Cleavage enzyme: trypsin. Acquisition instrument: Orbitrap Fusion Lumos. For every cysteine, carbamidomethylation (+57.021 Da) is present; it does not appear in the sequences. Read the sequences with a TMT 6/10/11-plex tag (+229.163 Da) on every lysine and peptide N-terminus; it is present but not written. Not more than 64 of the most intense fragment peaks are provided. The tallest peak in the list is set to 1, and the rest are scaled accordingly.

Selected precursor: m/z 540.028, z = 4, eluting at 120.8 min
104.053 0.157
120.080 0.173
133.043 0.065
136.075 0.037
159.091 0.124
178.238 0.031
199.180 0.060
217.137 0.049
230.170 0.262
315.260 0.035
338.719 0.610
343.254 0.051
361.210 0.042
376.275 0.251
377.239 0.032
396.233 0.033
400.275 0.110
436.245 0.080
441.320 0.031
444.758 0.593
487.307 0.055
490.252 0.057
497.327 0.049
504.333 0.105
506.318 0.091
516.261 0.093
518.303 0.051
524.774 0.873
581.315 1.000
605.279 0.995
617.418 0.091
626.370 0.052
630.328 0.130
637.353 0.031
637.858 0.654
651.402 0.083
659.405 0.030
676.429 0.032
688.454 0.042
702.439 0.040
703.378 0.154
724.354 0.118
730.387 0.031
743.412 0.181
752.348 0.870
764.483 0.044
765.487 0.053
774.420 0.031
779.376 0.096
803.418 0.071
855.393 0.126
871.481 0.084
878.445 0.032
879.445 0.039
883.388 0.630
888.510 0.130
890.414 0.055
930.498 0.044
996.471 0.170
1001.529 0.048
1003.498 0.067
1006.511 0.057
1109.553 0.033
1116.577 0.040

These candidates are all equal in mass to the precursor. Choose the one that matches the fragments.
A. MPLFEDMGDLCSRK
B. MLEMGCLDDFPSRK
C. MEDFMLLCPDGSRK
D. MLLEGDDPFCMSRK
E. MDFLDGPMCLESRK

MEDFMLLCPDGSRK, candidate C. b and y ions that find a matching peak: 2 for A, 2 for B, 17 for C, 3 for D and 2 for E.

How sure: 99%
Matched peaks: 581.315 (y8++) | 605.279 (b3) | 524.774 (y7++) | 752.348 (b4) | 637.858 (y9++) | 883.388 (b5) | 338.719 (y4++) | 444.758 (y6++) | 230.170 (whole tag) | 376.275 (y1) | 120.080 (Imm-F) | 996.471 (b6) | 104.053 (Imm-M) | 703.378 (y10++) | 888.510 (y6) | 855.393 (a5) | 724.354 (a4) | 516.261 (y7-NH3++) | 871.481 (y6-NH3) | 436.245 (y6-NH3++) | 133.043 (Imm-C(cam)) | 490.252 (b2) | 361.210 (b1) | 396.233 (y5++) | 1109.553 (b7) | 676.429 (y4) | 659.405 (y4-NH3)